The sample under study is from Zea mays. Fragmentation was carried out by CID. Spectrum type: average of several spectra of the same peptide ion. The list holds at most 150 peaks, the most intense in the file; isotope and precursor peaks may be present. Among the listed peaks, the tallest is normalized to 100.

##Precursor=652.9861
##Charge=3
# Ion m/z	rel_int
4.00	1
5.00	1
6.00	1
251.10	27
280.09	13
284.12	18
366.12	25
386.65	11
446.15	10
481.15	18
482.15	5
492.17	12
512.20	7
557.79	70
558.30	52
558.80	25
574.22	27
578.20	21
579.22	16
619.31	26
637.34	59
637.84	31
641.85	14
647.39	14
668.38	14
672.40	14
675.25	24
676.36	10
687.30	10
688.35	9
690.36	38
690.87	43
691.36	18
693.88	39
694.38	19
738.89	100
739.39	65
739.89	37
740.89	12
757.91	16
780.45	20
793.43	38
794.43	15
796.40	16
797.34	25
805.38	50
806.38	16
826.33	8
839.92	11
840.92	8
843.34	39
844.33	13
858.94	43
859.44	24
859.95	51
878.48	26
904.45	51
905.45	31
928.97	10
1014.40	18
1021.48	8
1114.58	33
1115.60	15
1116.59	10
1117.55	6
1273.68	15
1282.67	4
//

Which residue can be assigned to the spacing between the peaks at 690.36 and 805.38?
Here the gap is 115.02, a match for aspartate (D) with its residue mass of 115.03.

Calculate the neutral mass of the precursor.
1955.936 Da, i.e. (m/z − 1.00728) × 3.

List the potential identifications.
DYSDPPPAPLVDAEELTK
Certainty: 99%

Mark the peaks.
251.10: a2
366.12: b3
481.15: b4
482.15: b4 M+1
557.79: y10^2
558.30: y10^2 M+1
558.80: y10^2 M+2
578.20: b5
619.31: y5
641.85: y12^2
675.25: b6
690.36: y6
691.36: y6 M+1
738.89: y14^2
739.39: y14^2 M+1
739.89: y14^2 M+2
796.40: y15^2
805.38: y7
806.38: y7 M+1
839.92: y16^2
843.34: b8
844.33: b8 M+1
904.45: y8
905.45: y8 M+1
1114.58: y10
1115.60: y10 M+1
1116.59: y10 M+2
1282.67: y12

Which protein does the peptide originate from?
Aquaporin PIP2-5 (PIP2-5, Q9XF58), residues 15 to 32.

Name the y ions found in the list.
y5, y6, y7, y8, y10, y12, y14, y15 and y16.

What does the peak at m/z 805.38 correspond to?
Peak m/z 805.38 -> y7: the last 7 residues (DAEELTK), charge 1+.

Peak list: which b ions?
b3, b4, b5, b6 and b8.